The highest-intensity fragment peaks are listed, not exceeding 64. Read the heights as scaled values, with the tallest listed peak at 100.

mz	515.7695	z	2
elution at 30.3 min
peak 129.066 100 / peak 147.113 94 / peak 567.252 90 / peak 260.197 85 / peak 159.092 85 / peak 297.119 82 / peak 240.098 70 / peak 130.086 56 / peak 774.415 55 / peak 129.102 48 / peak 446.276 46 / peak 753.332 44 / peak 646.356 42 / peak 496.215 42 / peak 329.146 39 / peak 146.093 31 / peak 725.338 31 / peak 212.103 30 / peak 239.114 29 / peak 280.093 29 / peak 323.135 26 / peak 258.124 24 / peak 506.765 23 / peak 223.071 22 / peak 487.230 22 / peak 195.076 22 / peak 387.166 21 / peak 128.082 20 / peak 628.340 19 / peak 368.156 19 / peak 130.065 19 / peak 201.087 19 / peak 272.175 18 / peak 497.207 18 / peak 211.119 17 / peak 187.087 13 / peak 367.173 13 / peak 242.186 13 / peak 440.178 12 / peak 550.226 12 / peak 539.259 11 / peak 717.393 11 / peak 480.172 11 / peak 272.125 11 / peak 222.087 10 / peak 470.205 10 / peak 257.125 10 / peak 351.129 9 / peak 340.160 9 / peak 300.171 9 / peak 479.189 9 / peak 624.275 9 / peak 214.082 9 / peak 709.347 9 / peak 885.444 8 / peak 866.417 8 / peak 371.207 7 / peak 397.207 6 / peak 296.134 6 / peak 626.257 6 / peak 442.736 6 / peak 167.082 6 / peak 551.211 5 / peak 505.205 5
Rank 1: QQGAEAWLK 99%
Mods: none | Chemical formula: C46H71N13O14 | Precursor mass error: +0.1 ppm | Observed mass: 1029.524 Da
Matched peaks:
- int(GA), 129.066
- y1-18, 129.102
- y1-17, 130.086
- y1, 147.113
- imm. W, 159.092
- int(AE), 201.087
- b2-18, 239.114
- b2-17, 240.098
- y2-18, 242.186
- b2, 257.125
- int(AW), 258.124
- y2, 260.197
- int(AEA), 272.125
- int(WL-28), 272.175
- b3-18, 296.134
- b3-17, 297.119
- int(WL), 300.171
- int(GAEA), 329.146
- b4-18, 367.173
- b4-17, 368.156
- int(AWL), 371.207
- int(EAW), 387.166
- y8-18(2+), 442.736
- y3, 446.276
- b5-18, 496.215
- precursor-18(2+), 506.765
- b6-18, 567.252
- y5-18, 628.340
- y5, 646.356
- y6, 717.393
- b7-18, 753.332
- y7, 774.415
- b8-18, 866.417
- y8-17, 885.444

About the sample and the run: Conditions of this sample: run type: standard. Ions fragmented via HCD. Sample: chemically synthesised peptides.